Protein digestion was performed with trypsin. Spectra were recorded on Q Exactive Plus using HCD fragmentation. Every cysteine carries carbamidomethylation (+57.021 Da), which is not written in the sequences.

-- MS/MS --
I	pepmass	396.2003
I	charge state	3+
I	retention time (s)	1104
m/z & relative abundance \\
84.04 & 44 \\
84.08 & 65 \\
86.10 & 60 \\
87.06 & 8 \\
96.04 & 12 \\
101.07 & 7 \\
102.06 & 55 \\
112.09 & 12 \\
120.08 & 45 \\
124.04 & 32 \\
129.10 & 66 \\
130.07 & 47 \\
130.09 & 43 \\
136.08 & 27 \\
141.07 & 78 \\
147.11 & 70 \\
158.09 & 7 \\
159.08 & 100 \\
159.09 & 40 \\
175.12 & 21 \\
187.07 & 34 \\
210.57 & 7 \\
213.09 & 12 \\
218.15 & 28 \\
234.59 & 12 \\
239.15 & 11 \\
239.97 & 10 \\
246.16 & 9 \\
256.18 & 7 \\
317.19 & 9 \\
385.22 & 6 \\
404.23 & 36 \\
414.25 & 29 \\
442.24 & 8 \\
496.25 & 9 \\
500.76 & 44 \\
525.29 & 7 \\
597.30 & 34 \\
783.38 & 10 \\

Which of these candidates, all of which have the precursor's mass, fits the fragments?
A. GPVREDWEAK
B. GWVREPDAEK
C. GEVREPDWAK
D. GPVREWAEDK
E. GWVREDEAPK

Best fit: C
Matches among the b and y ions: 2 for A, 1 for B, 6 for C, 1 for D and 1 for E.

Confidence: near certain, 99%
Identified fragments: 84.04 [imm E-H2O] | 84.08 [imm K-NH3] | 102.06 [imm E] | 112.09 [imm R-NH3] | 129.10 [y1-H2O] | 130.09 [y1-NH3] | 147.11 [y1] | 159.08 [a2] | 159.09 [imm W] | 187.07 [b2] | 218.15 [y2] | 385.22 [EVR internal] | 404.23 [y3] | 414.25 [a4] | 442.24 [b4] | 500.76 [y8++]